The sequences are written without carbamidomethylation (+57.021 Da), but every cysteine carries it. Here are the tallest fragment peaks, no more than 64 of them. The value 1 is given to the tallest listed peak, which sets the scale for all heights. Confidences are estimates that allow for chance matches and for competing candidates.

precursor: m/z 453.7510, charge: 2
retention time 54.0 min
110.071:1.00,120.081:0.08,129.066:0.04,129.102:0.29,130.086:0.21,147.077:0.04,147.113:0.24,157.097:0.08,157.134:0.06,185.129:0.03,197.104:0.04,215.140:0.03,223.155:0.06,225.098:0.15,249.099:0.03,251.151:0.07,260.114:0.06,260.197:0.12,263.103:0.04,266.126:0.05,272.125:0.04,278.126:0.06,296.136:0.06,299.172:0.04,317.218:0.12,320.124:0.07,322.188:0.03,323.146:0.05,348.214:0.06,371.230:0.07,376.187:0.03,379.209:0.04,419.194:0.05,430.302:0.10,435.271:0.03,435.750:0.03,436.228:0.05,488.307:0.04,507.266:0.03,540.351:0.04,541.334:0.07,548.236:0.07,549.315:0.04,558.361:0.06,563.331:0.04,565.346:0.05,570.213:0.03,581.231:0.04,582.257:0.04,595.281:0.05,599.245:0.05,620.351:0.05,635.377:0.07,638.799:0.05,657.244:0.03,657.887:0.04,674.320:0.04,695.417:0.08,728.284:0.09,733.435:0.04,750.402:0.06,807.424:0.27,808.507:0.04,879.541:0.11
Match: VGDFVEIK (prob. 0.99)
Modified residues: none
Calculated mass: 905.4858 Da
Share of listed intensity explained: 33%
Organism: Dehalobacter restrictus
Measured neutral mass: 905.487 Da
Stretches of unproven order: V5-E6
Identified fragments: 147.11 y1; 260.20 y2; 488.31 y4; 635.38 y5; 750.40 y6; 807.42 y7; 157.10 b2; 272.13 b3; 419.19 b4; 130.09 y1-NH3; 371.23 y3-H2O; 129.10 a2; 320.12 internal GDF; 376.19 internal FVE; 120.08 imm F

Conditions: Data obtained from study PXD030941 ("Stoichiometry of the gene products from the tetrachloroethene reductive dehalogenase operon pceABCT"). Organism of origin: Dehalobacter restrictus. Enzyme used for proteolysis: trypsin. Spectra were acquired by HCD fragmentation; the instrument was Orbitrap Exploris 480.